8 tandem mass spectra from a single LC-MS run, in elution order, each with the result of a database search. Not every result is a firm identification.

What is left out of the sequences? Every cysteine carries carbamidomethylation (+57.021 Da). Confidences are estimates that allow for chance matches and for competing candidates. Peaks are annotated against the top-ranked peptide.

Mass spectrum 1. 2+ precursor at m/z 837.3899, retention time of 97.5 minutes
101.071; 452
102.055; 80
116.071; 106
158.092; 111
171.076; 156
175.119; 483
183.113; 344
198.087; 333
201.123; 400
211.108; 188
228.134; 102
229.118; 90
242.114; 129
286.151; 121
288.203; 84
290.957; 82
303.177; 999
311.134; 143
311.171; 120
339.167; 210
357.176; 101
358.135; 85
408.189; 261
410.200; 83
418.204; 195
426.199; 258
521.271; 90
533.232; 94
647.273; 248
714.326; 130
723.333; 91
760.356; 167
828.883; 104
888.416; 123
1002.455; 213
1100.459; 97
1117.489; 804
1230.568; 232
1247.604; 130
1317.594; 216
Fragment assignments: [(101.071, "Q immonium"), (102.055, "a1+"), (158.092, "y1-NH3+"), (175.119, "y1+"), (201.123, "a2+"), (211.108, "b2-H2O+"), (228.134, "internal-VQ"), (229.118, "b2+"), (286.151, "y2-NH3+"), (303.177, "y2+"), (339.167, "b3-H2O+"), (357.176, "b3+"), (358.135, "internal-N(+0.98)NQ"), (418.204, "y3+"), (426.199, "b4-H2O+"), (533.232, "y4+"), (647.273, "y5+"), (714.326, "y12-H2O++"), (723.333, "y12++"), (760.356, "y6+"), (828.883, "prec-NH3++"), (888.416, "y7+"), (1002.455, "y8+"), (1100.459, "y9-NH3+"), (1117.489, "y9+"), (1230.568, "y10+"), (1317.594, "y11+")]
Candidate peptides:
- EVQSLN(+0.98)NQLNDDQR | high
Modified residues: deamidation on N6; Source protein: BMA-IFB-1, isoform b (bma-ifb-1, A0A0J9XVJ6)

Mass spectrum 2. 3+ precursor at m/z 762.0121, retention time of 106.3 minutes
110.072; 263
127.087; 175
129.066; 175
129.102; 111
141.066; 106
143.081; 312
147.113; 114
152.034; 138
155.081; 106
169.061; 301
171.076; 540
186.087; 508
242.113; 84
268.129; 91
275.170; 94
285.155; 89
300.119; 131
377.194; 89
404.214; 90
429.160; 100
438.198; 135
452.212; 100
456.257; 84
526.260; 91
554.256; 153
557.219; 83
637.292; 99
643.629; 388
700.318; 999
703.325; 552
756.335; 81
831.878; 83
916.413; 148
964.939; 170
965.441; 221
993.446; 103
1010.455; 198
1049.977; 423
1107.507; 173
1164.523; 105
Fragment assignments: [(110.072, "H immonium"), (127.087, "internal-GP-CO"), (129.066, "internal-AG"), (129.102, "y1-H2O+"), (143.081, "internal-P(+15.99)G-CO"), (147.113, "y1+"), (155.081, "internal-GP"), (169.061, "b2-NH3+"), (171.076, "internal-P(+15.99)G"), (186.087, "b2+"), (242.113, "internal-QP(+15.99)"), (268.129, "internal-P(+15.99)GP"), (275.170, "y3+"), (300.119, "internal-P(+15.99)GE"), (404.214, "y4+"), (429.160, "internal-P(+15.99)GEE"), (438.198, "internal-P(+15.99)GPP(+15.99)G"), (452.212, "internal-PP(+15.99)GP(+15.99)A"), (554.256, "y11++"), (557.219, "internal-P(+15.99)GEEGA"), (700.318, "y22+++"), (703.325, "y7+"), (756.335, "prec-NH3+++"), (916.413, "y19++"), (964.939, "y20++"), (965.441, "y20++ isotope"), (993.446, "y21++"), (1010.455, "y10+"), (1049.977, "y22++"), (1107.507, "y11+"), (1164.523, "y12+")]
Candidate peptides:
- GQP(+15.99)GPP(+15.99)GP(+15.99)AGQQGPP(+15.99)GHP(+15.99)GEEGAK | very low

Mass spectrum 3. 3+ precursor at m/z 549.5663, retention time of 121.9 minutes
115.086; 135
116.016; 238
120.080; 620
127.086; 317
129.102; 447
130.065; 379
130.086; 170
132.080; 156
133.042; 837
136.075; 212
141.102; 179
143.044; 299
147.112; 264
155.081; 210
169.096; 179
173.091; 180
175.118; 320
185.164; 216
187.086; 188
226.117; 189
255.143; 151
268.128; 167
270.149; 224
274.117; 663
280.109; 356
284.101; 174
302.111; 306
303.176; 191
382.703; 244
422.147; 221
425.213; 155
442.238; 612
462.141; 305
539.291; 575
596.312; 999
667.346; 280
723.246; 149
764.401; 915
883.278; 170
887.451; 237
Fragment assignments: [(120.080, "F immonium"), (127.086, "internal-GP-CO"), (133.042, "C(cam) immonium"), (141.102, "internal-PA-CO"), (155.081, "internal-GP"), (169.096, "internal-PA"), (175.118, "y1+"), (226.117, "internal-PAG"), (255.143, "y2-NH3+"), (268.128, "internal-GPP(+15.99)"), (270.149, "y5++"), (274.117, "a2+"), (284.101, "b2-H2O+"), (302.111, "b2+"), (382.703, "y8++"), (422.147, "internal-CFN"), (425.213, "y4-NH3+"), (442.238, "y4+"), (462.141, "b3+"), (539.291, "y5+"), (596.312, "y6+"), (667.346, "y7+"), (723.246, "b5+"), (764.401, "y8+"), (883.278, "b6+")]
Candidate peptides:
- DWCFNCPAGPP(+15.99)GPR | moderate

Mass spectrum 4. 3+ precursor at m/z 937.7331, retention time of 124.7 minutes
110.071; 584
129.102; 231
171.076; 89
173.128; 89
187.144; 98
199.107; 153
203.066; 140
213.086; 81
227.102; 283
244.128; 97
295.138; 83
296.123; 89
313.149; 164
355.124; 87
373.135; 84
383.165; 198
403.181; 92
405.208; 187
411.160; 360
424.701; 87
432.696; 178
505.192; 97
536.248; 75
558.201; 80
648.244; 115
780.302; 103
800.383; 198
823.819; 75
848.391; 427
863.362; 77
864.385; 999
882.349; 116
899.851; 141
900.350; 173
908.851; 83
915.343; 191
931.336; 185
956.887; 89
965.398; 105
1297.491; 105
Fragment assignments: [(110.071, "H immonium"), (129.102, "y1-H2O+"), (199.107, "internal-PE-CO"), (203.066, "b2+"), (227.102, "internal-PE"), (244.128, "y2-NH3+"), (383.165, "a4+"), (403.181, "internal-SSID"), (405.208, "y4+"), (411.160, "b4+"), (432.696, "y8++"), (505.192, "internal-PEYD"), (536.248, "y5+"), (780.302, "b14++"), (823.819, "b15++"), (864.385, "y8+"), (908.851, "b17-H2O++"), (915.343, "b8+"), (965.398, "b18-H2O++")]
Candidate peptides:
- DSAHPEYDP(+15.99)ESSIDSSTIP(+15.99)SQMGSNK | very low
- DSAHP(+15.99)EYDPESSIDSSTIP(+15.99)SQMGSNK | very low
Too few site-determining ions to place the modification firmly.

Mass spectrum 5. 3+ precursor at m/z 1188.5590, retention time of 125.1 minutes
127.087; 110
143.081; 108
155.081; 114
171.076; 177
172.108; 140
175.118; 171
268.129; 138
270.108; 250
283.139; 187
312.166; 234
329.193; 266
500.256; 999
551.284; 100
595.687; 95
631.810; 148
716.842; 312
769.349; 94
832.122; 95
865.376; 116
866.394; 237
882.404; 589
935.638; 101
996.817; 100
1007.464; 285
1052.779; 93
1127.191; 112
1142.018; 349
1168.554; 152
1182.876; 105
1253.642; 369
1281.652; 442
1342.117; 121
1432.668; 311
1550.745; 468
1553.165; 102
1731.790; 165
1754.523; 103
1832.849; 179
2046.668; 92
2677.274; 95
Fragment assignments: [(127.087, "internal-PG-CO"), (143.081, "internal-P(+15.99)G-CO"), (155.081, "internal-PG"), (171.076, "internal-P(+15.99)G"), (175.118, "y1+"), (268.129, "internal-P(+15.99)GP"), (270.108, "internal-PGD"), (283.139, "internal-PGQ"), (312.166, "y3-NH3+"), (329.193, "y3+"), (500.256, "y5+"), (551.284, "internal-P(+15.99)GPP(+15.99)GL"), (631.810, "y13++"), (716.842, "y15++"), (769.349, "y8+"), (865.376, "y9-NH3+"), (866.394, "y18++"), (882.404, "y9+"), (1007.464, "y21++"), (1142.018, "y24++"), (1168.554, "b12+"), (1182.876, "prec-NH3+++"), (1253.642, "a13+"), (1281.652, "b13+"), (1432.668, "y15+"), (1550.745, "b16+"), (1731.790, "y18+"), (1832.849, "b19+")]
Candidate peptides:
- GEPGRP(+15.99)ASSTP(+15.99)VLPGDPGQP(+15.99)GEP(+15.99)GPP(+15.99)GLP(+15.99)GPDGNPGR | very low
- GEP(+15.99)GRPASSTP(+15.99)VLPGDPGQP(+15.99)GEP(+15.99)GP(+15.99)PGLP(+15.99)GPDGNPGR | very low
- GEP(+15.99)GRP(+15.99)ASSTPVLPGDPGQP(+15.99)GEP(+15.99)GP(+15.99)PGLP(+15.99)GPDGNPGR | very low
Too few site-determining ions to place the modification firmly.

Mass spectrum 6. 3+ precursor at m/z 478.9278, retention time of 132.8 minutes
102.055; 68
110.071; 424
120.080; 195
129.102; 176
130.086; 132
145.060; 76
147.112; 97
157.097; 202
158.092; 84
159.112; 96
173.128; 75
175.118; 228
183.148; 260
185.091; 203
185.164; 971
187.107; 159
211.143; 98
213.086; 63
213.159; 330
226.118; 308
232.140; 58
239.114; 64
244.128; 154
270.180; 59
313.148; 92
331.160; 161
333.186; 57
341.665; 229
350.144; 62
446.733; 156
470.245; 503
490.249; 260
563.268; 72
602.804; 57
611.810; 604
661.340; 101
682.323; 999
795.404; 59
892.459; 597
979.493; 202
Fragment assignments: [(110.071, "H immonium"), (129.102, "internal-VG-CO"), (145.060, "internal-GS"), (157.097, "internal-VG"), (158.092, "y1-NH3+"), (159.112, "internal-SV-CO"), (175.118, "y1+"), (183.148, "internal-PI-CO"), (185.091, "internal-SP"), (185.164, "a2+"), (187.107, "internal-SV"), (211.143, "internal-PI"), (213.086, "internal-PD"), (213.159, "b2+"), (226.118, "internal-VGS-H2O"), (232.140, "y2+"), (239.114, "internal-HT"), (244.128, "internal-VGS"), (270.180, "b3+"), (331.160, "internal-GSVS"), (333.186, "y3+"), (341.665, "y6++"), (350.144, "internal-PDH"), (446.733, "y8++"), (470.245, "y4+"), (490.249, "y9++"), (602.804, "y12-H2O++"), (611.810, "y12++"), (661.340, "y13++"), (682.323, "y6+"), (795.404, "y7+"), (892.459, "y8+"), (979.493, "y9+")]
Candidate peptides:
- IVGSVSPIPDHTGR | very high
Modified residues: none

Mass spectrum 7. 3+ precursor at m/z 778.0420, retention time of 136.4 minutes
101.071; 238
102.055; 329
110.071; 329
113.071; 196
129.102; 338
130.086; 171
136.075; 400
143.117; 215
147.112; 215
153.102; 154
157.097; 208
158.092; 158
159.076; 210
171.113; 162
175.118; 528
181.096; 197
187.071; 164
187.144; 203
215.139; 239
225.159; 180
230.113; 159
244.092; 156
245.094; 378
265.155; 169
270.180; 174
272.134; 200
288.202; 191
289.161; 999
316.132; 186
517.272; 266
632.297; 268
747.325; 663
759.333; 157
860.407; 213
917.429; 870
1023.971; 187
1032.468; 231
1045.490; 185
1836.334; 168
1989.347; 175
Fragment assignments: [(101.071, "Q immonium"), (102.055, "E immonium"), (129.102, "a2+"), (143.117, "internal-GL-CO"), (157.097, "b2+"), (158.092, "y1-NH3+"), (159.076, "internal-GT"), (171.113, "internal-GL"), (175.118, "y1+"), (187.071, "internal-GE"), (230.113, "internal-TQ"), (244.092, "internal-GEG"), (245.094, "internal-PM(+15.99)"), (270.180, "b3+"), (272.134, "y2-NH3+"), (289.161, "y2+"), (316.132, "internal-PM(+15.99)A"), (517.272, "y4+"), (632.297, "y5+"), (747.325, "y6+"), (860.407, "y7+"), (917.429, "y8+"), (1045.490, "y9+")]
Candidate peptides:
- GVIPM(+15.99)AGTVGEGTTQGLDDLN(+0.98)NR | low
- GVIP(+15.99)MAGTVGEGTTQGLDDLN(+0.98)NR | low
Too few site-determining ions to place the modification firmly.
Source protein: Fructose-bisphosphate aldolase (bma-aldo-1, A0A0H5S7G0)

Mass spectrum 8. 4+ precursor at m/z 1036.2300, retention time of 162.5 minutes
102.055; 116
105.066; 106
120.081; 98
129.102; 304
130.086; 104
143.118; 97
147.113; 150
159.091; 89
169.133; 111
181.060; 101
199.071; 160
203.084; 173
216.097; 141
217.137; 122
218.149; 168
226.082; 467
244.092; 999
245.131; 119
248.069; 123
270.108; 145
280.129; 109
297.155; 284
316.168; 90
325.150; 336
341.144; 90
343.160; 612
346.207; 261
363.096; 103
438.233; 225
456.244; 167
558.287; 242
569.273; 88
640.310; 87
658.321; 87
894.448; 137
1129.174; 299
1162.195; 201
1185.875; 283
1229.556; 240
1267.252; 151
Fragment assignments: [(102.055, "a1+"), (120.081, "F immonium"), (129.102, "y1-H2O+"), (130.086, "y1-NH3+"), (147.113, "y1+"), (159.091, "W immonium"), (203.084, "internal-MA"), (216.097, "a2+"), (217.137, "internal-LM-CO"), (218.149, "y2+"), (226.082, "b2-H2O+"), (244.092, "b2+"), (245.131, "internal-LM"), (248.069, "internal-SC"), (270.108, "internal-PDG"), (316.168, "internal-LMA"), (325.150, "b3-H2O+"), (341.144, "internal-PDGA"), (343.160, "b3+"), (346.207, "y4+"), (363.096, "internal-SCD"), (438.233, "b4-H2O+"), (456.244, "b4+"), (558.287, "y6+"), (569.273, "b5-H2O+"), (640.310, "b6-H2O+"), (658.321, "b6+"), (894.448, "y16++"), (1129.174, "y30+++"), (1162.195, "y31+++"), (1185.875, "y32+++"), (1229.556, "y33+++"), (1267.252, "y34+++")]
Candidate peptides:
- ENVLMAVSCDTFDASKEDINN(+0.98)DRITIEWTNTPDGAAK | moderate
- ENVLMAVSCDTFDASKEDIN(+0.98)NDRITIEWTNTPDGAAK | very low
- ENVLMAVSCDTFDASKEDINNDRITIEWTN(+0.98)TPDGAAK | very low
Too few site-determining ions to place the modification firmly.

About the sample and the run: The sample comes from Brugia malayi. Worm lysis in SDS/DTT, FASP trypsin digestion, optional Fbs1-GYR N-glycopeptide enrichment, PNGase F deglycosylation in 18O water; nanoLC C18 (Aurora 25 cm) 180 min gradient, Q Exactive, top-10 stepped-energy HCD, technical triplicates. Sample conditions: material: whole worms; time: adult male; treatment: PNGase F deglycosylation in 18O water; extract: total tryptic peptides (no enrichment). The sample was digested using trypsin. Data were collected on Q Exactive.